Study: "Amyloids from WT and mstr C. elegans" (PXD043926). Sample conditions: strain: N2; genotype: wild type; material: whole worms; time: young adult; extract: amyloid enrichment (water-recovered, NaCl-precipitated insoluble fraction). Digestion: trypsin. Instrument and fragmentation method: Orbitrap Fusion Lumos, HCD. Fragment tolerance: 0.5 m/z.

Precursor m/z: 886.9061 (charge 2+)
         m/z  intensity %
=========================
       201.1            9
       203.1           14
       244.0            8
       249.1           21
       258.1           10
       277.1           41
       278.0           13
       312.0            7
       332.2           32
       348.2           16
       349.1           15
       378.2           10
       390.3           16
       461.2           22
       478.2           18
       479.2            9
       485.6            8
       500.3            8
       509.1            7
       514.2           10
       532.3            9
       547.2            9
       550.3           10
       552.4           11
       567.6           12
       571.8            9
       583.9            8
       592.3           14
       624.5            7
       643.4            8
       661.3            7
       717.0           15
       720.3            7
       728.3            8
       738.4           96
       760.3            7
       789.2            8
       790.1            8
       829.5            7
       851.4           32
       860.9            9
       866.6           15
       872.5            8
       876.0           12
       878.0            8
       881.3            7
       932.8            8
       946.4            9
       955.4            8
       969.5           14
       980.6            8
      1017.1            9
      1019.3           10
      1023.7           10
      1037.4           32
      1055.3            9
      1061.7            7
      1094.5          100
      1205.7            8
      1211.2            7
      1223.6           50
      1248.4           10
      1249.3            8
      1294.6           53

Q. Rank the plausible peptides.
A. TTFEAEGGELPYEAMK (99%)

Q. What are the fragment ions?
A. 203.1 b2, 332.2 b3-H2O, 349.1 y3, 461.2 b4-H2O or y4-NH3, 478.2 y4, 479.2 b4, 532.3 b5-H2O, 550.3 b5, 661.3 b6-H2O, 720.3 y6-H2O, 738.4 y6, 851.4 y7, 878.0 prec-H2O^2+, 1037.4 y9, 1094.5 y10, 1223.6 y11, 1294.6 y12

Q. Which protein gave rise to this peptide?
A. Protein unc-87 (unc-87, P37806), residues 496 to 511.

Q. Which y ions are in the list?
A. y3, y4, y6, y7, y9, y10, y11 and y12.

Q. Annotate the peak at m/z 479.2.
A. m/z 479.2 is b4: the first 4 residues (TTFE), charge 1+.

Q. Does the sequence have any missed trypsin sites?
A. Zero missed sites.